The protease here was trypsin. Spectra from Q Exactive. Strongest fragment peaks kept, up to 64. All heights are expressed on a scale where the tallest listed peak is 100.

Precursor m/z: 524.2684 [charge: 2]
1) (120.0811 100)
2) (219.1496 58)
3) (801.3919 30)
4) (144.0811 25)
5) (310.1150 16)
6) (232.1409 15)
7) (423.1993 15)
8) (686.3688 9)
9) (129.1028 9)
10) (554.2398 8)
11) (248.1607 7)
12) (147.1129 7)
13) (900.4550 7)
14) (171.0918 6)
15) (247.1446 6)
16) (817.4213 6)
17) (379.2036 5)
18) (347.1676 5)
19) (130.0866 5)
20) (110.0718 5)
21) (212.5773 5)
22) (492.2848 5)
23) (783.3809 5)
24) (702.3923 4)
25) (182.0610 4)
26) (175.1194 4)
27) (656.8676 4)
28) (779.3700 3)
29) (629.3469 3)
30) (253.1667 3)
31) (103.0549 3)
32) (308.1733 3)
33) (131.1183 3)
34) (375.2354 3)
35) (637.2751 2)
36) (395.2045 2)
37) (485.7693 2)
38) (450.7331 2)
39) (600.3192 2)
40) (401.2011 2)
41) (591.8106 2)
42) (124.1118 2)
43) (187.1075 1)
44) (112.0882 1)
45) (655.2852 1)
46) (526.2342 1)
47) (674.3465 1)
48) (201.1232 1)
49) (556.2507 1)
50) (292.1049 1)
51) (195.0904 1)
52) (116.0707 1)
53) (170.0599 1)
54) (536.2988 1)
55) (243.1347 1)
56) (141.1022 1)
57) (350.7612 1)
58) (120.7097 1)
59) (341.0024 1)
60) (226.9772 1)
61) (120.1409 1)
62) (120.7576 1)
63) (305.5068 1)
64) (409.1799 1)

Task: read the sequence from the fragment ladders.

Precursor m/z 524.2684 at 2+ works out to 1046.522 Da neutral mass.

Stepping through the y ions from the C-terminus, beginning from water plus a proton (19.018):
y1 147.1129: +128.0951 = K
y2 248.1607: +101.0478 = T
y3 379.2036: +131.0429 = M
y4 492.2848: +113.0812 = L/I
y5 629.3469: +137.0621 = H
y6 686.3688: +57.0219 = G
y7 801.3919: +115.0231 = D
y8 900.4550: +99.0631 = V
Remaining mass between the last y ion and MH+: 147.07 = F

b series, N-terminal end first, starting from the mass of a proton (1.007):
b2 247.1446: +246.1373 = a gap (could be F + V, in either order)
b? 556.2507: +309.1061 = an unassigned stretch

Calculated mass 1046.522 Da; matched peptide FVDGHLMTK. The masses do not tell L from I, so that choice is not read from the ladders.

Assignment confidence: very strong
Interpreted peaks: 120.08 [imm F]; 219.15 [a2]; 801.39 [y7]; 310.12 [DGH internal]; 423.20 [DGHL internal]; 686.37 [y6]; 129.10 [y1-H2O]; 248.16 [y2]; 147.11 [y1]; 900.46 [y8]; 247.14 [b2]; 379.20 [y3]; 130.09 [y1-NH3]; 110.07 [imm H]; 492.28 [y4]; 783.38 [y7-H2O]; 629.35 [y5]; 308.17 [GHL internal]; 450.73 [y8^2]; 401.20 [y7^2]; 556.25 [b5]; 409.18 [VDGH internal]